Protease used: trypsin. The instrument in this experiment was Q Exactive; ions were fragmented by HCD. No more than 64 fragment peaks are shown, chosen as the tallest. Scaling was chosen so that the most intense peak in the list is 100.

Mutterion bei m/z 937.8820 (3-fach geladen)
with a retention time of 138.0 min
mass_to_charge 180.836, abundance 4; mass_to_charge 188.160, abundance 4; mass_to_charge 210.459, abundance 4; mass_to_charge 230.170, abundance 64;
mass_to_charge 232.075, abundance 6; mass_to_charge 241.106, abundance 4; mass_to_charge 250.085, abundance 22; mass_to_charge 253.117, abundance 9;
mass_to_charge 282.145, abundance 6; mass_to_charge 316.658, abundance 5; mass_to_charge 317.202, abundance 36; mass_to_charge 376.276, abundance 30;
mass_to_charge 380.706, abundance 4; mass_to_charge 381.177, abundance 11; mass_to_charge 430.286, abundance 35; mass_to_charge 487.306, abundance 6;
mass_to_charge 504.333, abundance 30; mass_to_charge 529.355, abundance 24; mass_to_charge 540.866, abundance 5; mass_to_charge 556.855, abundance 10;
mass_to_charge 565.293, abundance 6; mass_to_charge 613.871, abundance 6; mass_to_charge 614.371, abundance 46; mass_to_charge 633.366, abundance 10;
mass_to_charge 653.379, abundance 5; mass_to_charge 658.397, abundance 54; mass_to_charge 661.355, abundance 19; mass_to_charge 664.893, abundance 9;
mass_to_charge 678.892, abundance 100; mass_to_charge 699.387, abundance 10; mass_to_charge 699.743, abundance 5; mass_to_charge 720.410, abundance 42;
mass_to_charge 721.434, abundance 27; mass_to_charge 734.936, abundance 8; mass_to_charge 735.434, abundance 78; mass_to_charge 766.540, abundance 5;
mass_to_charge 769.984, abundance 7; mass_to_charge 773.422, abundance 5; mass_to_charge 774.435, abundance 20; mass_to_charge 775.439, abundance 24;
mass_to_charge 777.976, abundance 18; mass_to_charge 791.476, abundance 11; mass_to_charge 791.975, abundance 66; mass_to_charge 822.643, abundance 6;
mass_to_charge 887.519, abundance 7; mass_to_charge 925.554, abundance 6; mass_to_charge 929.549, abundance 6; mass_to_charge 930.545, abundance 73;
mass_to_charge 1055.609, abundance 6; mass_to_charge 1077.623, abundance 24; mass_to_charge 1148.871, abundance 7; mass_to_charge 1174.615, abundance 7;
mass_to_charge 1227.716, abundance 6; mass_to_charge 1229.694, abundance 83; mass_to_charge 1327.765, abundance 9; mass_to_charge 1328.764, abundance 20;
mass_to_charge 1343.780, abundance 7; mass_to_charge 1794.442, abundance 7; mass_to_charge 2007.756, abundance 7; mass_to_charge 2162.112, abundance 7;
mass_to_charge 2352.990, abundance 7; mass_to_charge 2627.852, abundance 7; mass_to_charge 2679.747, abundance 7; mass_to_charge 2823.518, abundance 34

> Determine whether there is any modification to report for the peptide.
Yes, as follows: a TMT 6/10/11-plex tag on the N-terminus, a TMT 6/10/11-plex tag on K6 and a TMT 6/10/11-plex tag on K19.

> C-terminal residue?
K, that is, lysine.

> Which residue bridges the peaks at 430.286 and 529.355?
Here the gap is 99.069, a match for valine (V) with its residue mass of 99.068.

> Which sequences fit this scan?
  [TMT6plex]-SIVEPK[TMT6plex]DEILPTTPISEQK[TMT6plex], very high, 99%

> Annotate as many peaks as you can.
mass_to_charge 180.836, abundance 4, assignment ?; mass_to_charge 188.160, abundance 4, assignment ?; mass_to_charge 210.459, abundance 4, assignment ?; mass_to_charge 230.170, abundance 64, assignment cleaved tag;
mass_to_charge 232.075, abundance 6, assignment ?; mass_to_charge 241.106, abundance 4, assignment ?; mass_to_charge 250.085, abundance 22, assignment ?; mass_to_charge 253.117, abundance 9, assignment ?;
mass_to_charge 282.145, abundance 6, assignment ?; mass_to_charge 316.658, abundance 5, assignment ?; mass_to_charge 317.202, abundance 36, assignment b1; mass_to_charge 376.276, abundance 30, assignment y1;
mass_to_charge 380.706, abundance 4, assignment ?; mass_to_charge 381.177, abundance 11, assignment ?; mass_to_charge 430.286, abundance 35, assignment b2; mass_to_charge 487.306, abundance 6, assignment y2-NH3;
mass_to_charge 504.333, abundance 30, assignment y2; mass_to_charge 529.355, abundance 24, assignment b3; mass_to_charge 540.866, abundance 5, assignment ?; mass_to_charge 556.855, abundance 10, assignment b6^2;
mass_to_charge 565.293, abundance 6, assignment ?; mass_to_charge 613.871, abundance 6, assignment ?; mass_to_charge 614.371, abundance 46, assignment b7^2; mass_to_charge 633.366, abundance 10, assignment ?;
mass_to_charge 653.379, abundance 5, assignment ?; mass_to_charge 658.397, abundance 54, assignment b4; mass_to_charge 661.355, abundance 19, assignment ?; mass_to_charge 664.893, abundance 9, assignment ?;
mass_to_charge 678.892, abundance 100, assignment b8^2; mass_to_charge 699.387, abundance 10, assignment int. EPK[TMT6plex]D; mass_to_charge 699.743, abundance 5, assignment ?; mass_to_charge 720.410, abundance 42, assignment y4;
mass_to_charge 721.434, abundance 27, assignment ?; mass_to_charge 734.936, abundance 8, assignment ?; mass_to_charge 735.434, abundance 78, assignment b9^2; mass_to_charge 766.540, abundance 5, assignment ?;
mass_to_charge 769.984, abundance 7, assignment ?; mass_to_charge 773.422, abundance 5, assignment ?; mass_to_charge 774.435, abundance 20, assignment ?; mass_to_charge 775.439, abundance 24, assignment ?;
mass_to_charge 777.976, abundance 18, assignment ?; mass_to_charge 791.476, abundance 11, assignment ?; mass_to_charge 791.975, abundance 66, assignment b10^2; mass_to_charge 822.643, abundance 6, assignment ?;
mass_to_charge 887.519, abundance 7, assignment ?; mass_to_charge 925.554, abundance 6, assignment int. PK[TMT6plex]DEIL; mass_to_charge 929.549, abundance 6, assignment ?; mass_to_charge 930.545, abundance 73, assignment y6;
mass_to_charge 1055.609, abundance 6, assignment ?; mass_to_charge 1077.623, abundance 24, assignment y15^2; mass_to_charge 1148.871, abundance 7, assignment ?; mass_to_charge 1174.615, abundance 7, assignment ?;
mass_to_charge 1227.716, abundance 6, assignment ?; mass_to_charge 1229.694, abundance 83, assignment y9; mass_to_charge 1327.765, abundance 9, assignment ?; mass_to_charge 1328.764, abundance 20, assignment ?;
mass_to_charge 1343.780, abundance 7, assignment ?; mass_to_charge 1794.442, abundance 7, assignment ?; mass_to_charge 2007.756, abundance 7, assignment ?; mass_to_charge 2162.112, abundance 7, assignment ?;
mass_to_charge 2352.990, abundance 7, assignment ?; mass_to_charge 2627.852, abundance 7, assignment ?; mass_to_charge 2679.747, abundance 7, assignment ?; mass_to_charge 2823.518, abundance 34, assignment ?